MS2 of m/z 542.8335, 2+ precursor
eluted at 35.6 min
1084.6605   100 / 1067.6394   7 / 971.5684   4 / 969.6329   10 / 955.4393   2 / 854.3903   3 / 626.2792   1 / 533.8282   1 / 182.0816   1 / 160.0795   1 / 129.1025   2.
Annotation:
y8 969.63
precursor-H2O 2+ 533.83
precursor 1084.66
Interpretation: DRNLRVKAL
Confidence: 0.60
Observed mass: 1083.652 Da

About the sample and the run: The sample originates from Homo sapiens. There was no protease digestion in this experiment. Acquisition was done on Orbitrap Ascend.